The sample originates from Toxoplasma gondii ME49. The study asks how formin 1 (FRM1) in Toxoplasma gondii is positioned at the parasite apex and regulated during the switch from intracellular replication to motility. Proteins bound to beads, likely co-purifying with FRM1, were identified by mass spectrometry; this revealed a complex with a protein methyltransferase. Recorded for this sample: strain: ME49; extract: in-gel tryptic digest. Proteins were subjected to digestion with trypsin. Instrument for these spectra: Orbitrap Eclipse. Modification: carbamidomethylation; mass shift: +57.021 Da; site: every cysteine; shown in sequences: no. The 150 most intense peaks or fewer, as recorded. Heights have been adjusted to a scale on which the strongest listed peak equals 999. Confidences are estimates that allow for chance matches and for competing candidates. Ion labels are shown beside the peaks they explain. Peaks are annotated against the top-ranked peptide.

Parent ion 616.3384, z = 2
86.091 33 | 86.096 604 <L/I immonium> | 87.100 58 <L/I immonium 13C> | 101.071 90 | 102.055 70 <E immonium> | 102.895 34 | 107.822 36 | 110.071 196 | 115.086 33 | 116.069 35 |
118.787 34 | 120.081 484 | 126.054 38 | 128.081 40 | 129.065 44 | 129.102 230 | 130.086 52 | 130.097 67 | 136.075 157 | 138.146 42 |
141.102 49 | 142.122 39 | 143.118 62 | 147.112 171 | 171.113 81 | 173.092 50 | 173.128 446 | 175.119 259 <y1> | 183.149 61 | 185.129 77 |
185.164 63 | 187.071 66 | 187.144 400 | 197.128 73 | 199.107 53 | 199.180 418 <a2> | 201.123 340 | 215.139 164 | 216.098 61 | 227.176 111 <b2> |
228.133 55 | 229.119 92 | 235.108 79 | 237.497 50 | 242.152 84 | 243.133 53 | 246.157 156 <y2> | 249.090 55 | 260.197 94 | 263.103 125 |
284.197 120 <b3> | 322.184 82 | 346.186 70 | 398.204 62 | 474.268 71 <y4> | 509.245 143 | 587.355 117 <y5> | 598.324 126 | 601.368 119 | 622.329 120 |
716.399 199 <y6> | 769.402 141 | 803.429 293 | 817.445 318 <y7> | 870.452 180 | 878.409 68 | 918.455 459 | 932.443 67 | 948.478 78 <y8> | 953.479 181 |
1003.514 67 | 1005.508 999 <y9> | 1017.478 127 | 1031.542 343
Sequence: LIGMTELIDAR
Confidence in the match: firm
Molecular formula: C53H94N14O17S
Calculated mass: 1230.6642 Da
Precursor error: -1.6 ppm
Backbone bonds with an ion: 8 of 10
Protein match: Uncharacterized protein (TGME49_257300, S8GBP5)
Position in protein: 650-660
Organism: Toxoplasma gondii